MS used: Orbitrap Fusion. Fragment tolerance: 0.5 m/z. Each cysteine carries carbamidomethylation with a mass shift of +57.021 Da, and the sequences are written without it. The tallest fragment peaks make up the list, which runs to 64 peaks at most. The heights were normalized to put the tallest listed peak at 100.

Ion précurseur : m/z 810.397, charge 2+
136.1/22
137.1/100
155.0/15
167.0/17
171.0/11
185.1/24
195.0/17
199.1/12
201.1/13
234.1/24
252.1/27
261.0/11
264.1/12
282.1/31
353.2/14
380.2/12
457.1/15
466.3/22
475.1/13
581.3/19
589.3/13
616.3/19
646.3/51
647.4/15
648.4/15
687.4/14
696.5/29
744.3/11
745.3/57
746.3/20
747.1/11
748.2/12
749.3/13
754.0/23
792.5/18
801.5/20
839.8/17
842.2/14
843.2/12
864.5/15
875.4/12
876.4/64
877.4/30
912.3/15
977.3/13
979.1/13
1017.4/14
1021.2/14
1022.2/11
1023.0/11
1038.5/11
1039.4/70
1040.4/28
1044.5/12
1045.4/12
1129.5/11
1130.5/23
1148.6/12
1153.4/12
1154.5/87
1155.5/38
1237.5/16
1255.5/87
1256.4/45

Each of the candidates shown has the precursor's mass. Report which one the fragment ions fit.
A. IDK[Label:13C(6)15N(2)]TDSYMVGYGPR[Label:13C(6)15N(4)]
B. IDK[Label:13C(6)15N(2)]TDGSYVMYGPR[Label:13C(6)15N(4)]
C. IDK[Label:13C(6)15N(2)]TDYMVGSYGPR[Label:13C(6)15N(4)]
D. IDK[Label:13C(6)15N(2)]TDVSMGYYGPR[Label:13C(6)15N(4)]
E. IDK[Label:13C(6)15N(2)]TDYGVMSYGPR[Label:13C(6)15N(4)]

Candidate C, IDK[Label:13C(6)15N(2)]TDYMVGSYGPR[Label:13C(6)15N(4)]. Ion matches (b and y): 9 for A, 9 for B, 15 for C, 9 for D and 13 for E.

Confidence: very high, 99%
Assignments:
- y11, 1255.5
- y10, 1154.5
- y9, 1039.4
- y8, 876.4
- y7, 745.3
- y6, 646.3
- y11 M+1, 1256.4
- y10 M+1, 1155.5
- y2, 282.1
- y8 M+1, 877.4
- y12++, 696.5
- y9 M+1, 1040.4
- y1, 185.1
- y13++, 754.0
- b4, 466.3
- immonium Y, 136.1
- y7 M+1, 746.3
- parent-H2O++, 801.5
- b5, 581.3
- y1-H2O, 167.0
- y11-H2O, 1237.5
- y6 M+1, 647.4
- y5, 589.3
- a2, 201.1
- y2-H2O, 264.1
- b7, 875.4
- b6, 744.3